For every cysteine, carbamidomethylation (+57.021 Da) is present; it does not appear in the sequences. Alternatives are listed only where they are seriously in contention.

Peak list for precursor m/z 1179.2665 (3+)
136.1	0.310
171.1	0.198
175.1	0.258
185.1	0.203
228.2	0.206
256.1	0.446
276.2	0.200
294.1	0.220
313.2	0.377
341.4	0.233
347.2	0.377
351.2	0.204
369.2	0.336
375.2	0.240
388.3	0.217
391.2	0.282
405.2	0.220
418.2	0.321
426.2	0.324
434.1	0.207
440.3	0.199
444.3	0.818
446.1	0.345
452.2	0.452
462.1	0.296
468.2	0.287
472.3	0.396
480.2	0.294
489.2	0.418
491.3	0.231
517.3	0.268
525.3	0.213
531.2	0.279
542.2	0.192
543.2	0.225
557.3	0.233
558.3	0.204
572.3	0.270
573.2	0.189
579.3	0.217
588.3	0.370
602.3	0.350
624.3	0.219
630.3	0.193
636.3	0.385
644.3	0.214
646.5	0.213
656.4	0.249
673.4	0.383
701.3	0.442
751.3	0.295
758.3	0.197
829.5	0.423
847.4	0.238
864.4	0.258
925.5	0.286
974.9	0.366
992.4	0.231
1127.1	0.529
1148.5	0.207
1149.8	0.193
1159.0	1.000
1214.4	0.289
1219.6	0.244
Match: AVGW(+31.99)AALQYVQPGTIVGVGTGSTAAHFIDALGTM(+15.99)K
Confidence in the match: 90%
Molecular formula: C158H247N41O49S
Intensity explained: 38%
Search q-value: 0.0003
Order not fixed by the main ion series: A1-V2, V10-I15, G17-V18, G19-A25, H26-F27, A30-L31, G32-T33, M34-K35
Fragment assignments:
136.1  Y immonium
171.1  b2+
228.2  b3+
276.2  y2-H2O+
294.1  y2+
446.1  b4+
452.2  y4+
517.3  b5+
588.3  b6+
636.3  y6+
673.4  a7+
701.3  b7+
751.3  y7+
829.5  b8+
847.4  y17++
864.4  y8+
925.5  y19++
974.9  y20++
992.4  b9+
1148.5  y10+
1159.0  y24++ or b24++
1219.6  y11+ or b11+

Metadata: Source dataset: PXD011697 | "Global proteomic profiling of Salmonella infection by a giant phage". Sample conditions: organism: Salmonella enterica serovar Typhimurium; material: cells; medium: M9CA medium with glucose. The digestion used trypsin. Which instrument? Orbitrap Fusion Lumos. Low-resolution MS/MS; allow 0.5 m/z on fragment masses.